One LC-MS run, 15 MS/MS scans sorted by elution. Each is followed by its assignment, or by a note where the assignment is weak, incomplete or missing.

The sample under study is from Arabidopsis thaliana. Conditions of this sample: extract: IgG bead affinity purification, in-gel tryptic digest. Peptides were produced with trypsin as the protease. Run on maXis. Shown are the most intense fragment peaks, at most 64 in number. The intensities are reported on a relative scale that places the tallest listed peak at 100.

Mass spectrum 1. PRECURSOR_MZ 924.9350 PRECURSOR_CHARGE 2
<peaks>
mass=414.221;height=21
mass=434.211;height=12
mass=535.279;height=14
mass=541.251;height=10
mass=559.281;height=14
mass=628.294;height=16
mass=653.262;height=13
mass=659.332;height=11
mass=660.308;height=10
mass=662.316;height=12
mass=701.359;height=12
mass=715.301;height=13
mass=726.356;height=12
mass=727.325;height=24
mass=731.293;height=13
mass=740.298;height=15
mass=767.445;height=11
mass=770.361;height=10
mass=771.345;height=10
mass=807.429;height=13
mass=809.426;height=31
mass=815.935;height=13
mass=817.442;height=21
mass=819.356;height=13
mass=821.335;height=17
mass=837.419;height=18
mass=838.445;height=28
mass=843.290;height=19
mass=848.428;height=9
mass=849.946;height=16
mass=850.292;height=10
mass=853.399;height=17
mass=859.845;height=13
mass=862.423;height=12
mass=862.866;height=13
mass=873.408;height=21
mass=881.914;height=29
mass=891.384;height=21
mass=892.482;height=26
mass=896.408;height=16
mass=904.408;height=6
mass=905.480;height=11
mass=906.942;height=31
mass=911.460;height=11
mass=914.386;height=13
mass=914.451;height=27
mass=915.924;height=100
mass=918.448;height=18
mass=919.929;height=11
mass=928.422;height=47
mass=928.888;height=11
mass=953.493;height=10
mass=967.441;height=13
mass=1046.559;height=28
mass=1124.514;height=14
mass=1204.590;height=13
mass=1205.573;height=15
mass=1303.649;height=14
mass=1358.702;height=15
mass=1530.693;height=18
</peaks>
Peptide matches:
1. GHTSYVNHAIFTSDGSR [probable]
Explained peaks:
m/z 434.211: y4
m/z 896.408: b8
m/z 915.924: precursor-H2O^2+
m/z 953.493: y9
m/z 967.441: b9
m/z 1204.590: y11
m/z 1303.649: y12
m/z 1530.693: b14

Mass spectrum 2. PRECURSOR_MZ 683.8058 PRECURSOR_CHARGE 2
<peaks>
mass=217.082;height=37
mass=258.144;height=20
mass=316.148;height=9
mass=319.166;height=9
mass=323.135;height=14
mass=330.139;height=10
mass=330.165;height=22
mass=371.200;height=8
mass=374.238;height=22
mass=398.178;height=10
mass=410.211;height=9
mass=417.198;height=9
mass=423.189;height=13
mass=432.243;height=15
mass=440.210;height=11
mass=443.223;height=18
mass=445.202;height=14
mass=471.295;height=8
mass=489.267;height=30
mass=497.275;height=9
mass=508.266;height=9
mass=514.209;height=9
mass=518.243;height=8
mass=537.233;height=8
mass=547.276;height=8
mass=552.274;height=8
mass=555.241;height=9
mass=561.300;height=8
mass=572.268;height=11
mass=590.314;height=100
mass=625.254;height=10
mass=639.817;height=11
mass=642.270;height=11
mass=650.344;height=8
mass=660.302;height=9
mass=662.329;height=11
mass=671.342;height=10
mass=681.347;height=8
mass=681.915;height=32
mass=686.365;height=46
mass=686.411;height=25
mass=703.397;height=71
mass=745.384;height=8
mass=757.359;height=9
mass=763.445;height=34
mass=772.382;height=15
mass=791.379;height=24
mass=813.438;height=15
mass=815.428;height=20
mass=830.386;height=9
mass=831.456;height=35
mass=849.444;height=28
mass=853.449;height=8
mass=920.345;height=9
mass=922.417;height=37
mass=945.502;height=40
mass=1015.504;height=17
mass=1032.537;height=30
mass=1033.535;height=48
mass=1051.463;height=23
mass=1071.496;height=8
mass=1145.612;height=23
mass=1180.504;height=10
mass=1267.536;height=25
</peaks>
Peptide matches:
1. VSEEMETELGDK [secure]
Explained peaks:
m/z 316.148: b3
m/z 319.166: y3
m/z 417.198: a4
m/z 432.243: y4
m/z 445.202: b4
m/z 625.254: y11-H2O^2+
m/z 662.329: y6
m/z 791.379: y7
m/z 922.417: y8
m/z 1051.463: y9
m/z 1180.504: y10
m/z 1267.536: y11

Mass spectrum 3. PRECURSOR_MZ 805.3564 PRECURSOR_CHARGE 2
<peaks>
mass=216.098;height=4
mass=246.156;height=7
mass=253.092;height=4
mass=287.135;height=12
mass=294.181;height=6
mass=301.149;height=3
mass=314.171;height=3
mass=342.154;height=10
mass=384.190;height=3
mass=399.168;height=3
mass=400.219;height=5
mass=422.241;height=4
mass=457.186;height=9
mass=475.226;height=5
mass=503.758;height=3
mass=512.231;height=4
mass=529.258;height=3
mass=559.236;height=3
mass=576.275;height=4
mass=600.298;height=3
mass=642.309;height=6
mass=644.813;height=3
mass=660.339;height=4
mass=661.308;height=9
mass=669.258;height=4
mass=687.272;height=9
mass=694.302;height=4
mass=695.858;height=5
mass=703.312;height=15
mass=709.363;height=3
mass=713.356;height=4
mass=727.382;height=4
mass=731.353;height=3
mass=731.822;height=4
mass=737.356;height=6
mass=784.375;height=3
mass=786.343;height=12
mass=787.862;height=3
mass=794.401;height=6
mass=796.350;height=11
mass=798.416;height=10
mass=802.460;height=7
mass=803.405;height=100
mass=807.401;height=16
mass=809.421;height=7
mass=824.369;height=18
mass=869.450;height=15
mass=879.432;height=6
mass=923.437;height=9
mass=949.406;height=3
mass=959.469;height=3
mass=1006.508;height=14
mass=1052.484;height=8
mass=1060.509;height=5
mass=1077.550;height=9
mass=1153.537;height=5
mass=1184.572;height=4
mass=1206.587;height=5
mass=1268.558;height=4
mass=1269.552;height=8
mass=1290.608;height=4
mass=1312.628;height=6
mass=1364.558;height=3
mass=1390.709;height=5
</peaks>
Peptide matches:
1. FGHDTEVYWNDAR [secure]
Explained peaks:
m/z 246.156: y2
m/z 342.154: b3
m/z 457.186: b4
m/z 475.226: y4
m/z 559.236: b9-H2O^2+
m/z 661.308: y5
m/z 669.258: b6-H2O
m/z 687.272: b6
m/z 694.302: y11-H2O^2+
m/z 703.312: y11^2+
m/z 731.822: y12^2+
m/z 786.343: b7
m/z 796.350: precursor-H2O^2+
m/z 824.369: y6
m/z 923.437: y7
m/z 949.406: b8
m/z 1052.484: y8
m/z 1153.537: y9
m/z 1268.558: y10
m/z 1364.558: b11

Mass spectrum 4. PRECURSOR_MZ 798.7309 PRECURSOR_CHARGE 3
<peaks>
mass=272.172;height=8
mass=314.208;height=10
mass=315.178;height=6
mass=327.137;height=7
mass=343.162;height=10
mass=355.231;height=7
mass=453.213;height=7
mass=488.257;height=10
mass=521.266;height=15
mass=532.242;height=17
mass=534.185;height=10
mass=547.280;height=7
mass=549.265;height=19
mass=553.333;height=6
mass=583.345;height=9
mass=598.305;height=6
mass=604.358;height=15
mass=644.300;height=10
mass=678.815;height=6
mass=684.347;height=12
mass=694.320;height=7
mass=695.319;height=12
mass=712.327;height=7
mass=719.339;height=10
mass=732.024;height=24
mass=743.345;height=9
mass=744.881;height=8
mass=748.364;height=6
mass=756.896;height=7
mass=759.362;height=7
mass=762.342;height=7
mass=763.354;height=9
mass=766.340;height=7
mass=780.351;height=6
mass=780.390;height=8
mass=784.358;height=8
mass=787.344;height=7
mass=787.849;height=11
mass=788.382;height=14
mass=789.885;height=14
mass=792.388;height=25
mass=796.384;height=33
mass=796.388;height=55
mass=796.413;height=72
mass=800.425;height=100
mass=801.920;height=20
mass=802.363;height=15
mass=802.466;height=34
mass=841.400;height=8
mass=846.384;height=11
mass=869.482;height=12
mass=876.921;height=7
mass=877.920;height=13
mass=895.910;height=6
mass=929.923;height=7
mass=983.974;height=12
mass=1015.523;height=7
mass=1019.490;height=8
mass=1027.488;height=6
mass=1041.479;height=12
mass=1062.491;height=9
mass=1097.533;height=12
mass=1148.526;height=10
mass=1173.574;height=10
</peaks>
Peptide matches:
1. SILNDVARPHNEDDDVGFKPR [probable]
Explained peaks:
m/z 272.172: y2
m/z 314.208: b3
m/z 604.358: y5
m/z 732.024: y19^3+
m/z 763.354: y13^2+
m/z 780.351: b14-NH3^2+
m/z 841.400: y14^2+
m/z 846.384: b15^2+
m/z 869.482: b8
m/z 876.921: y15^2+
m/z 895.910: b16^2+
m/z 983.974: y17^2+
m/z 1097.533: y19^2+

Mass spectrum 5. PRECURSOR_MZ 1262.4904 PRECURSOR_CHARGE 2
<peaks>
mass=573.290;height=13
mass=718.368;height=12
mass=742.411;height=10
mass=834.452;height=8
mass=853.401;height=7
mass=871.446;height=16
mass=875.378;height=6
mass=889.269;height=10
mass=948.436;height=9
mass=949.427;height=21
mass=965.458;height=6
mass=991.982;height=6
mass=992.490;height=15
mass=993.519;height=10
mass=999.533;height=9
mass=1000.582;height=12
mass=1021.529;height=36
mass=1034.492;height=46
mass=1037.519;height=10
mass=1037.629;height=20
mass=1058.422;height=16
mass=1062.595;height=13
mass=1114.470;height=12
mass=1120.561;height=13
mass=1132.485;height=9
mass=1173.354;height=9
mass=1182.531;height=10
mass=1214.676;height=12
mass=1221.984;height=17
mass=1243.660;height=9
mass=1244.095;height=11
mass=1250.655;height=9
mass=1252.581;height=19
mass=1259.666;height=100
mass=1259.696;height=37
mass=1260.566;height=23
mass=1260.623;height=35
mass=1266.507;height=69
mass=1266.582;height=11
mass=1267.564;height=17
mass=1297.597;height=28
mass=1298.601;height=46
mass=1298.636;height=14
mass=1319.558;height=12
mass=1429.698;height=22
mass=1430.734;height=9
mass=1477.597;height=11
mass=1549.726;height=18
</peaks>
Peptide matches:
1. QNEDDGDDDGEGTEVDDLGSDAQK [uncertain]
Explained peaks:
m/z 718.368: y7
m/z 889.269: b8
m/z 948.436: y9
m/z 1173.354: b11-NH3
m/z 1260.566: y12-NH3

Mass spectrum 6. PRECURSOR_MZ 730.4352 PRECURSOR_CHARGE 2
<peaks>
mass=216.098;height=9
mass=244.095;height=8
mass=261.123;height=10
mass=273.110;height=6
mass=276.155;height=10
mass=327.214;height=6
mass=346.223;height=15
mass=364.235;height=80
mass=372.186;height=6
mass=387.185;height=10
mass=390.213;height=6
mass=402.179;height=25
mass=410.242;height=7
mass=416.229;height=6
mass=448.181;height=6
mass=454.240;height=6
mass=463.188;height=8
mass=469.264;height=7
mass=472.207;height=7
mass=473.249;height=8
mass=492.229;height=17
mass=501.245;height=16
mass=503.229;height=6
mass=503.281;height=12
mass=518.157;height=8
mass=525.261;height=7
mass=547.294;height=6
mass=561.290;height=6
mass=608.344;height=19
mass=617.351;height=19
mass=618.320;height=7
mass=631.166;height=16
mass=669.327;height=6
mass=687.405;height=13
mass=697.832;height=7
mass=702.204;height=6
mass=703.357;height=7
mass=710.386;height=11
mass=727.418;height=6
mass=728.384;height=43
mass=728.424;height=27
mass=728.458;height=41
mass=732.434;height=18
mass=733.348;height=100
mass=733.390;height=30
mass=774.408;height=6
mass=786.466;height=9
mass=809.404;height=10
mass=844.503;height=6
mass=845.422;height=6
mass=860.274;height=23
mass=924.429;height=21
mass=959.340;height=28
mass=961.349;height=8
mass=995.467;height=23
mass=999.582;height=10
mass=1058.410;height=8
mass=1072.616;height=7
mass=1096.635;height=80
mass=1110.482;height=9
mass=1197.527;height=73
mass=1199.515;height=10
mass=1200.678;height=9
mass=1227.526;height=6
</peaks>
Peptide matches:
1. LLHPNVVAIDQLK [secure]
Explained peaks:
m/z 346.223: b3-H2O
m/z 364.235: b3
m/z 410.242: int(PNVV)
m/z 503.281: y4
m/z 608.344: y11-H2O^2+
m/z 617.351: y11^2+
m/z 687.405: y6
m/z 786.466: y7
m/z 844.503: b8
m/z 999.582: y9
m/z 1072.616: b10
m/z 1096.635: y10
m/z 1200.678: b11
Probable co-eluting peptide: LM[+15.9949]SDADGLFSEEK/2 at m/z 729.33, with y2 276.155, b4 463.188, y4 492.229, y7 809.404, y8 924.429, y9 995.467, y11 1197.527

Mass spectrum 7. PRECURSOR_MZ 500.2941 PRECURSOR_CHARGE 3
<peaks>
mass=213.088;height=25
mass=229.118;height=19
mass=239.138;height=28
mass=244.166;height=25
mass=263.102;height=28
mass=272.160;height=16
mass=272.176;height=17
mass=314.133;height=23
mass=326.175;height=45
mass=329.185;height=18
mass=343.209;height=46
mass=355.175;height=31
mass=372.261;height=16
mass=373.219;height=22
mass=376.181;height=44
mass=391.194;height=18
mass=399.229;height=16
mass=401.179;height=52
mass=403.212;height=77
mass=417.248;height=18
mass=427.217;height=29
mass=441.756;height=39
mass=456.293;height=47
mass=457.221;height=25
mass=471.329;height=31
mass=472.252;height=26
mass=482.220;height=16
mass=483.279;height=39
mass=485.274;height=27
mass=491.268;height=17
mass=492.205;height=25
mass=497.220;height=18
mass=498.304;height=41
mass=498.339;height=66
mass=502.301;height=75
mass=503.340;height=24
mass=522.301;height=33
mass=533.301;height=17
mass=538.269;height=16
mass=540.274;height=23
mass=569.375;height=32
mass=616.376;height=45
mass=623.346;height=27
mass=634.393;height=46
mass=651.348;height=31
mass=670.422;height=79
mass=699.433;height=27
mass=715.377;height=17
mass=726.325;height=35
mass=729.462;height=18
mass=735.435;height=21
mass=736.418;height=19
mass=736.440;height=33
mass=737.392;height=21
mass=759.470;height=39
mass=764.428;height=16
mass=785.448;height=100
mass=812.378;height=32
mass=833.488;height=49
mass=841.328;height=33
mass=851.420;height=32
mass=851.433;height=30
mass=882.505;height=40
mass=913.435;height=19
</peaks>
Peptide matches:
1. FKDFLLTYVKPK [probable]
Explained peaks:
m/z 244.166: y2
m/z 326.175: b5^2+
m/z 372.261: y3
m/z 391.194: b3
m/z 471.329: y4
m/z 538.269: b4
m/z 634.393: y5
m/z 651.348: b5
m/z 735.435: y6
m/z 736.440: a6
m/z 764.428: b6

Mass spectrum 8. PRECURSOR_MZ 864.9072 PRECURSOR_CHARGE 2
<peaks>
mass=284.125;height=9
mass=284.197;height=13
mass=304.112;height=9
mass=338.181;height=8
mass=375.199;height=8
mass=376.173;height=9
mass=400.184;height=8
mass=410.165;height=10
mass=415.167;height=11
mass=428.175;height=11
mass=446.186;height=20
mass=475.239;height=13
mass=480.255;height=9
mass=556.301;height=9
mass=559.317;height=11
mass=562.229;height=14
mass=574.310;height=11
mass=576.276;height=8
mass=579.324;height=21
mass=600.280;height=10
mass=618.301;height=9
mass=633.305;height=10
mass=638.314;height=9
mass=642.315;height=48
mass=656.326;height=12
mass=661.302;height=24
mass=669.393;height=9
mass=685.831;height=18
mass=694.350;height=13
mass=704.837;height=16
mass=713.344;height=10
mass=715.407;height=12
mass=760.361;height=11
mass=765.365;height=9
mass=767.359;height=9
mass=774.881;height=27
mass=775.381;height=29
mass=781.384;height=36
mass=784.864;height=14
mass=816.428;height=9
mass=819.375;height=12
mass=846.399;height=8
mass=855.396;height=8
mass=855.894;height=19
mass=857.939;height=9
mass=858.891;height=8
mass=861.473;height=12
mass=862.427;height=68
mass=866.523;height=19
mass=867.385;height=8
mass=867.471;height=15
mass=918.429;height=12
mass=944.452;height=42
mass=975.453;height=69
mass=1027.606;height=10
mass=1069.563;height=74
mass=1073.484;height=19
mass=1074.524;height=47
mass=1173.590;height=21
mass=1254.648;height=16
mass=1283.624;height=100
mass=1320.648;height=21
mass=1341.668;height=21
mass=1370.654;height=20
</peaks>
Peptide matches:
1. AATDSPIEYSDVAAYR [secure]
Explained peaks:
m/z 304.112: int(TDS)
m/z 338.181: y2
m/z 428.175: b5-H2O
m/z 446.186: b5
m/z 480.255: y4
m/z 579.324: y5
m/z 633.305: y11-H2O^2+
m/z 638.314: b7-H2O
m/z 642.315: y11^2+
m/z 656.326: b7
m/z 685.831: y12^2+
m/z 694.350: y6
m/z 767.359: b8-H2O
m/z 781.384: y7
m/z 784.864: y14-H2O^2+
m/z 855.894: precursor-H2O^2+
m/z 944.452: y8
m/z 1073.484: y9
m/z 1283.624: y11
m/z 1370.654: y12

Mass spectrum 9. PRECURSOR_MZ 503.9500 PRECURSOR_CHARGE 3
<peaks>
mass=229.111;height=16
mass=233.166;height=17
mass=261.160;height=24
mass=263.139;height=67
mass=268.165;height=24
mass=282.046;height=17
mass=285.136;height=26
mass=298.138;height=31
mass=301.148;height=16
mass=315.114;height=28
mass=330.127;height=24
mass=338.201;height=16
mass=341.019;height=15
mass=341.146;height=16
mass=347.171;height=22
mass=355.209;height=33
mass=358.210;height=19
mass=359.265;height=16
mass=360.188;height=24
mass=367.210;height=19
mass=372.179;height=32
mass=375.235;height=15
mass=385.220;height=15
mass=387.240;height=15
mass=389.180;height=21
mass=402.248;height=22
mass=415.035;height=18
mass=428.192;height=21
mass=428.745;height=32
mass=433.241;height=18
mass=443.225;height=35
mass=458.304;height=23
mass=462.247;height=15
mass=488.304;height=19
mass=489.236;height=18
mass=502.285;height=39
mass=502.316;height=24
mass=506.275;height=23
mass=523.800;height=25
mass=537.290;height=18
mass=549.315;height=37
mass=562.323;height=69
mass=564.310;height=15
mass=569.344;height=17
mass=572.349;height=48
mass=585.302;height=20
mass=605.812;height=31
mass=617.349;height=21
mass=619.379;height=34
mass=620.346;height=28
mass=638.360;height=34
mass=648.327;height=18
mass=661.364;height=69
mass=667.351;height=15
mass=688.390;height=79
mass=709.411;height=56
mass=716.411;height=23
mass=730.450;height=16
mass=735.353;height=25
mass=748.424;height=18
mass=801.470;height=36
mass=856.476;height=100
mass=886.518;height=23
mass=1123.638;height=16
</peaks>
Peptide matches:
1. LLC[+57.0215]PGIFHNVALR [probable]
Explained peaks:
m/z 268.165: int(PGI)
m/z 315.114: int(C[+57.0215]PG)
m/z 355.209: y6^2+
m/z 428.745: y7^2+
m/z 458.304: y4
m/z 562.323: y10^2+
m/z 572.349: y5
m/z 709.411: y6
m/z 856.476: y7
m/z 1123.638: y10

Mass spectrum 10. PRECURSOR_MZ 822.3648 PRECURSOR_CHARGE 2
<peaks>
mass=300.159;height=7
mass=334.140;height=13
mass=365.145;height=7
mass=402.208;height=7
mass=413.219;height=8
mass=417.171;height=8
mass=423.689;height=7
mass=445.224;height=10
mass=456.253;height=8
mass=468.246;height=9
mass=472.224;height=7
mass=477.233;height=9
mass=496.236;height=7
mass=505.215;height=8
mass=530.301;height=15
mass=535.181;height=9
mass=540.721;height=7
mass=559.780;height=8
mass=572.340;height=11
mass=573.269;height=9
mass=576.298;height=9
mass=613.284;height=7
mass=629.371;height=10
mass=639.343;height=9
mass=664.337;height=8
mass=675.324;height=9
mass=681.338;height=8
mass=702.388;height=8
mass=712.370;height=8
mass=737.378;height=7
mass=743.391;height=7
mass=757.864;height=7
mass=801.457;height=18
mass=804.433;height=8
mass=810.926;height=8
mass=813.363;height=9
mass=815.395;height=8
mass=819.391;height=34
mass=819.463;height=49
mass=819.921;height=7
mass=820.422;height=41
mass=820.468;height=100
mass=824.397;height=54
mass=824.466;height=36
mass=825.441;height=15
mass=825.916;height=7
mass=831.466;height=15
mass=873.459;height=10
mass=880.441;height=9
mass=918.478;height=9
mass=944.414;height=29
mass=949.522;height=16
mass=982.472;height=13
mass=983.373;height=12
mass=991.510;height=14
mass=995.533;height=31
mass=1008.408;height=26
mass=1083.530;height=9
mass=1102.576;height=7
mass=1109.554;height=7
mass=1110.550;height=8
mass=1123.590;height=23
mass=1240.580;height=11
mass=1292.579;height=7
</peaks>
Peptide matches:
1. SDSNMC[+57.0215]DSLSISSLK [uncertain]
Explained peaks:
m/z 535.181: b5
m/z 813.363: precursor-H2O^2+
m/z 949.522: y9
m/z 1109.554: y10
m/z 1110.550: y10 isotope
m/z 1240.580: y11

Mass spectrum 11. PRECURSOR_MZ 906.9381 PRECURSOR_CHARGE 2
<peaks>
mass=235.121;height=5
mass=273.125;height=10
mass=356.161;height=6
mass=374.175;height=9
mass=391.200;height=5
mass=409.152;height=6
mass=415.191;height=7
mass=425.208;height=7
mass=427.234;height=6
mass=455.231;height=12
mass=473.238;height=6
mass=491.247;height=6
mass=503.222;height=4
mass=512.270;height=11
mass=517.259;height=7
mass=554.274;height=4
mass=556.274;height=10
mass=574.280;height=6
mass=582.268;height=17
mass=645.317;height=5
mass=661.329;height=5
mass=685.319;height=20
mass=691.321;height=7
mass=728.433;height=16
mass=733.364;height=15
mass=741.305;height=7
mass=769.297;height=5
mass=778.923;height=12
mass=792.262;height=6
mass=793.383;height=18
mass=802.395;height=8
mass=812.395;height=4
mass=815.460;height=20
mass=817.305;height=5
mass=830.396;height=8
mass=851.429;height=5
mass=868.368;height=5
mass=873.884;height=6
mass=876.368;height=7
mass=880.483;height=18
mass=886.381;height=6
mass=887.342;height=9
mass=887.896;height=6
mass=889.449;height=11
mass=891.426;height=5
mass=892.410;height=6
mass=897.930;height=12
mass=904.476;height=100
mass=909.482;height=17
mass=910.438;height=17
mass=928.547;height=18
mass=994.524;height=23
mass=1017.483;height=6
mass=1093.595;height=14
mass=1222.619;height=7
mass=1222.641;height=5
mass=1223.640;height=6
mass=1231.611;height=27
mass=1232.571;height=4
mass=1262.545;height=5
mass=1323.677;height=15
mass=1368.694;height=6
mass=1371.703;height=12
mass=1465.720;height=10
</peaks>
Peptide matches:
1. [+42.0106]-ASFPHPGSVTVC[+57.0215]EINR [probable]
Explained peaks:
m/z 554.274: a5
m/z 582.268: b5
m/z 691.321: y5
m/z 733.364: y13^2+
m/z 891.426: y7
m/z 897.930: precursor-H2O^2+
m/z 1231.611: y11
m/z 1465.720: y13

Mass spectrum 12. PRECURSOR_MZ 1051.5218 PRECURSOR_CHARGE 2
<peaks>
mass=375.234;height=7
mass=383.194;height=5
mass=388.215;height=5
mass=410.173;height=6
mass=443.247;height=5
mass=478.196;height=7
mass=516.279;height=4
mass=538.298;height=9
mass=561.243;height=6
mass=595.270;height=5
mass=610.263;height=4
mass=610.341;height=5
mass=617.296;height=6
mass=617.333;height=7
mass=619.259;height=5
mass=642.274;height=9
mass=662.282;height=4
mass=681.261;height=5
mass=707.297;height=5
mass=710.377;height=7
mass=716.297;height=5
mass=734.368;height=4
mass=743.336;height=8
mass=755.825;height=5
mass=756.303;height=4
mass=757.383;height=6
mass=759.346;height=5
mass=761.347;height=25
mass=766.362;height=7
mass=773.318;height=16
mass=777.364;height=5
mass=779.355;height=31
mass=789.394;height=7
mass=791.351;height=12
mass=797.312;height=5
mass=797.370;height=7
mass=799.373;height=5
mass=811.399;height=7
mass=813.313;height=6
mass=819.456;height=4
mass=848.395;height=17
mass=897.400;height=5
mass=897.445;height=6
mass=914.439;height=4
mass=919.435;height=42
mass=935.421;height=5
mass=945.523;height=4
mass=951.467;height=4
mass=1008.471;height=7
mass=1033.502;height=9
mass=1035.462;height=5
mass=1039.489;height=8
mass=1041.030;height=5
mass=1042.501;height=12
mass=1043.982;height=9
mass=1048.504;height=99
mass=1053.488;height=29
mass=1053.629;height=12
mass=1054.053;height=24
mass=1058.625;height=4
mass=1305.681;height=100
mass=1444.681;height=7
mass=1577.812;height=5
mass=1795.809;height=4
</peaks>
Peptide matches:
1. TTTYGSSVPEQQITAYLSR [uncertain]
Explained peaks:
m/z 375.234: y3
m/z 538.298: y4
m/z 710.377: y6
m/z 779.355: b8-H2O
m/z 797.370: b8
m/z 1042.501: precursor-H2O^2+
m/z 1305.681: y11

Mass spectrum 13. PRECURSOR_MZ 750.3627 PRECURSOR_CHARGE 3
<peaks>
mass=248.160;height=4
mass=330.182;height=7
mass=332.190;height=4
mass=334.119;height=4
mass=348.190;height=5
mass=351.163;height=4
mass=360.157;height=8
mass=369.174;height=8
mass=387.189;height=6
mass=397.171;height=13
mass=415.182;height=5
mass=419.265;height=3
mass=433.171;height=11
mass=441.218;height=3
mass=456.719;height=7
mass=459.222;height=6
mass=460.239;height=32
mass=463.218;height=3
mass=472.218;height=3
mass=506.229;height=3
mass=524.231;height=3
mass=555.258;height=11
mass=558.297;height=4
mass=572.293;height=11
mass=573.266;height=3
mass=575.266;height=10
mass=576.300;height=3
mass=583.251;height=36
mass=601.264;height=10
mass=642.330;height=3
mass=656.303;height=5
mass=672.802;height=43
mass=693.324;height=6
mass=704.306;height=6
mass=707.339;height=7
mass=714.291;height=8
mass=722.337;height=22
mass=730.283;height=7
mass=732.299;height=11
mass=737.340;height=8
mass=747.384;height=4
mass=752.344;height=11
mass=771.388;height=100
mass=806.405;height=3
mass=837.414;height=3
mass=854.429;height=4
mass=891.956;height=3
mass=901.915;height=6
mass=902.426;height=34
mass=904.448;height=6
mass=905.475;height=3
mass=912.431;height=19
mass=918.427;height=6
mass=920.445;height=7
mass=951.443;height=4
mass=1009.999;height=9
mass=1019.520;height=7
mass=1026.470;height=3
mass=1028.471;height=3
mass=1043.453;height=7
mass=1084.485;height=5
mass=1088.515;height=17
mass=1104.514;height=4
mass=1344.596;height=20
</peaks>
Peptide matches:
1. LSFVEMVVPYGDPNEPHYR [secure]
Explained peaks:
m/z 330.182: b3-H2O
m/z 348.190: b3
m/z 360.157: int(VEM)
m/z 433.171: int(PYGD)
m/z 456.719: y7^2+
m/z 463.218: int(SFVE)
m/z 555.258: y4-NH3
m/z 558.297: b5-H2O
m/z 572.293: y4
m/z 576.300: b5
m/z 672.802: y11^2+
m/z 707.339: b6
m/z 722.337: y12^2+
m/z 806.405: b7
m/z 901.915: y15^2+
m/z 905.475: b8
m/z 912.431: y7
m/z 951.443: y16^2+
m/z 1084.485: y9
m/z 1344.596: y11

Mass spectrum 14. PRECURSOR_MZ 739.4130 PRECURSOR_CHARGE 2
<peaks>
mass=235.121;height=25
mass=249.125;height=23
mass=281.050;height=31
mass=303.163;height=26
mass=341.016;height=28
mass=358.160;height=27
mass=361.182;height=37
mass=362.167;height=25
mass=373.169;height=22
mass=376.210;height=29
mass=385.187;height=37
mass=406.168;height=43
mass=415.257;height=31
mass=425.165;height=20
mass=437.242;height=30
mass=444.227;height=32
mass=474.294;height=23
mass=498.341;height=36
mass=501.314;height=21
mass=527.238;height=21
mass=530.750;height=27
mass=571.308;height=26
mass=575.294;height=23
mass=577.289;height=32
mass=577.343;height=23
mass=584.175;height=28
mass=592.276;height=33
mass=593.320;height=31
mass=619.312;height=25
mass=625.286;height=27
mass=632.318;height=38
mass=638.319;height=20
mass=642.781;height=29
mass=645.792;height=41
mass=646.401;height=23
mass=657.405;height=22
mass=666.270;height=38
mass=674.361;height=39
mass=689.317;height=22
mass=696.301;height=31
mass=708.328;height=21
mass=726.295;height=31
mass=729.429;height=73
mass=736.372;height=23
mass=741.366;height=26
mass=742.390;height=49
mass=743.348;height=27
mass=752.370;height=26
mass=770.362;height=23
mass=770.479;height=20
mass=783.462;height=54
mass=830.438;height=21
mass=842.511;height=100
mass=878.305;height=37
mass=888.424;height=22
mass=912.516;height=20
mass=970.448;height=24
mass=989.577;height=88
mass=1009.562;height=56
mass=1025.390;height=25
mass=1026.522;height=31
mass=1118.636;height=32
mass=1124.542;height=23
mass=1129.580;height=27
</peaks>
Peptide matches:
1. NVFQFLLDNVLR [probable]
Explained peaks:
m/z 361.182: b3
m/z 501.314: y4
m/z 729.429: y6
m/z 842.511: y7
m/z 989.577: y8

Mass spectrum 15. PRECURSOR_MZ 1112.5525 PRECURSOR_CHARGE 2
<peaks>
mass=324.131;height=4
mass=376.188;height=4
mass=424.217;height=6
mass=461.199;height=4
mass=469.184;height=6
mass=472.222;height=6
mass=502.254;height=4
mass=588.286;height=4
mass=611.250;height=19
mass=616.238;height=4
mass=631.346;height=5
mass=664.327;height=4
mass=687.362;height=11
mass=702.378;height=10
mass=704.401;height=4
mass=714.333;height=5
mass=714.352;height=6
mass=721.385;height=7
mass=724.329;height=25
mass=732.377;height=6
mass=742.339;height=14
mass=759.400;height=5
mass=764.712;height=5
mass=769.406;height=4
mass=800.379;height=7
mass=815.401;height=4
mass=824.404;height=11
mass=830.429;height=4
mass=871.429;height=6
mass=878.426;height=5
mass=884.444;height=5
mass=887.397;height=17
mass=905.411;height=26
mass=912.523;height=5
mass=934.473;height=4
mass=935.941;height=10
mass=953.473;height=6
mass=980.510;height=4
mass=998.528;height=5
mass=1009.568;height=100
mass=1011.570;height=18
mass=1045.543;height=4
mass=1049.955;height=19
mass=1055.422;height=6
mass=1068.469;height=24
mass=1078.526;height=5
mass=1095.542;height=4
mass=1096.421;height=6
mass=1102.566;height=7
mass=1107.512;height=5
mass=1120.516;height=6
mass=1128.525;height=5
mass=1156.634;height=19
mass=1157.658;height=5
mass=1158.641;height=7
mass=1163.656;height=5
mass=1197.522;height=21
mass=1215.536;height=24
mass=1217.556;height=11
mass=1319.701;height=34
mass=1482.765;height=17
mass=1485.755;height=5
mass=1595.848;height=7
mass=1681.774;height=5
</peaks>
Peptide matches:
1. EPSEWLYYFPPLAVEDLR [probable]
Explained peaks:
m/z 611.250: b5-H2O
m/z 631.346: y5
m/z 702.378: y6
m/z 724.329: b6-H2O
m/z 742.339: b6
m/z 887.397: b7-H2O
m/z 905.411: b7
m/z 912.523: y8
m/z 1009.568: y9
m/z 1068.469: b8
m/z 1156.634: y10
m/z 1197.522: b9-H2O
m/z 1215.536: b9
m/z 1319.701: y11
m/z 1482.765: y12
m/z 1595.848: y13